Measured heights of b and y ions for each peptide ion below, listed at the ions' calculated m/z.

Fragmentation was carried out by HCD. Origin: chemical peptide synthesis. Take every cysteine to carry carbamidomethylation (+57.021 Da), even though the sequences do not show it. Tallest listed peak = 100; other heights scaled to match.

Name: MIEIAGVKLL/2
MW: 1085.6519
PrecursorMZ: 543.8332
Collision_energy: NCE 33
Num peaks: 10
132.102 9 y1
245.132 100 b2
245.186 18 y2
373.281 61 y3
374.174 88 b3
529.371 28 y5
600.408 64 y6
713.492 47 y7
842.535 93 y8
955.619 15 y9

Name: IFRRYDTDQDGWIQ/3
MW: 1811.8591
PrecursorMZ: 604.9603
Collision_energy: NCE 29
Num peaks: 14
147.076 52 y1
260.160 12 y2
261.160 1 b2
426.230 4 b6^2
534.267 21 b8^2
598.296 3 b9^2
655.810 31 b10^2
684.321 38 b11^2
746.347 2 y6
776.861 4 y12^2
777.360 100 b12^2
833.902 39 b13^2
851.452 3 b6
1067.527 3 b8

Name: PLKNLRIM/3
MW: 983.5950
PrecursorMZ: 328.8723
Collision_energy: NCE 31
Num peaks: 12
150.058 29 y1
170.123 3 b3^2
211.144 17 b2
263.142 8 y2
361.737 28 b6^2
387.736 26 y6^2
419.243 40 y3
444.278 10 y7^2
453.282 5 b4
532.328 48 y4
646.370 100 y5
774.465 17 y6

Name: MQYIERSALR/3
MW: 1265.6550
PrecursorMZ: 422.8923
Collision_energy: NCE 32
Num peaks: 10
175.119 24 y1
260.106 9 b2
288.203 2 y2
301.690 11 y5^2
359.240 2 y3
366.212 8 y6^2
422.754 24 y7^2
446.272 7 y4
504.285 100 y8^2
568.315 56 y9^2

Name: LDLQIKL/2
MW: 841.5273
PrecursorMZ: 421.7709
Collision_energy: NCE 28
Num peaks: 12
132.102 15 y1
229.118 54 b2
260.197 46 y2
307.715 7 y5^2
342.202 7 b3
373.281 30 y3
470.261 27 b4
501.340 20 y4
583.345 6 b5
614.424 76 y5
711.440 8 b6
729.451 100 y6

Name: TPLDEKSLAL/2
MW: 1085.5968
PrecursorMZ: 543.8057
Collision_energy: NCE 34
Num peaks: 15
132.102 66 y1
199.108 48 b2
203.139 92 y2
312.192 15 b3
316.223 5 y3
427.219 18 b4
493.282 100 y9^2
531.350 12 y5
556.261 14 b5
660.393 18 y6
684.356 13 b6
775.420 67 y7
888.504 46 y8
955.509 16 b9
985.556 8 y9

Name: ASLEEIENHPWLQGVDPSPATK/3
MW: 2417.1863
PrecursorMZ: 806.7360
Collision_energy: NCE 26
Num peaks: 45
147.113 2 y1
159.076 10 b2
248.160 3 y2
272.160 9 b3
300.671 4 y6^2
401.203 17 b4
416.250 18 y4
500.259 5 y10^2
503.282 3 y5
512.241 8 b9^2
530.246 15 b5
556.801 1 y11^2
560.767 2 b10^2
600.335 100 y6
643.330 9 b6
653.807 5 b11^2
698.367 14 y13^2
710.349 7 b12^2
715.362 32 y7
766.896 7 y14^2
772.372 2 b7
774.378 5 b13^2
802.889 6 b14^2
814.430 7 y8
823.918 18 y15^2
852.423 1 b15^2
871.452 43 y9
886.415 2 b8
888.439 41 y16^2
909.936 1 b16^2
944.981 47 y17^2
999.511 13 y10
1001.979 3 b18^2
1009.503 61 y18^2
1023.474 6 b9
1074.024 52 y19^2
1112.595 7 y11
1120.527 1 b10
1130.566 14 y20^2
1174.082 2 y21^2
1298.674 3 y12
1306.606 4 b11
1395.727 15 y13
1419.690 10 b12
1547.749 6 b13

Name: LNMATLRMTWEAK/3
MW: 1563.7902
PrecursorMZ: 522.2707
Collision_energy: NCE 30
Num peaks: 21
147.113 17 y1
218.150 35 y2
228.134 32 b2
347.193 3 y3
359.175 3 b3
430.212 1 b4
461.234 3 y7^2
517.776 7 y8^2
533.272 3 y4
568.300 39 y9^2
603.819 51 y10^2
634.320 1 y5
669.339 100 y11^2
674.331 4 b11^2
709.850 3 b12^2
726.360 87 y12^2
765.360 3 y6
921.461 2 y7
1034.545 1 y8
1135.593 3 y9
1206.630 4 y10

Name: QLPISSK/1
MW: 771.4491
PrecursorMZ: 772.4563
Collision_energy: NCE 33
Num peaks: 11
147.113 4 y1
234.145 7 y2
242.150 8 b2
321.177 39 y3
339.203 9 b3
434.261 6 y4
452.287 2 b4
531.314 100 y5
539.319 1 b5
626.351 2 b6
644.398 4 y6

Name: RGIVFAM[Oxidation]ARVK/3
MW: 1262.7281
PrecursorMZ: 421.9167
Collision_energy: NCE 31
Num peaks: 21
147.113 36 y1
213.645 2 b4^2
237.163 6 y4^2
246.181 7 y2
287.179 8 b5^2
310.681 16 y5^2
322.698 7 b6^2
327.214 8 b3
346.200 14 y6^2
396.215 2 b7^2
402.282 14 y3
419.734 8 y7^2
426.282 100 b4
473.319 76 y4
509.784 33 b9^2
573.351 83 b5
620.355 42 y5
644.388 53 b6
691.392 19 y6
791.423 2 b7
838.460 2 y7

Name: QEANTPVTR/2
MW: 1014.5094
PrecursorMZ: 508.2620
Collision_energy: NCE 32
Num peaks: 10
175.119 18 y1
236.648 6 y4^2
258.108 21 b2
276.167 14 y2
375.235 9 y3
472.288 100 y4
573.336 37 y5
687.378 34 y6
758.416 74 y7
887.458 14 y8

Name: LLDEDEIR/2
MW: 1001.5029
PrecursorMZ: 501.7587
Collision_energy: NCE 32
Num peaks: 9
175.119 6 y1
227.175 12 b2
288.203 12 y2
342.202 3 b3
417.246 10 y3
532.273 10 y4
661.315 19 y5
776.342 100 y6
889.426 23 y7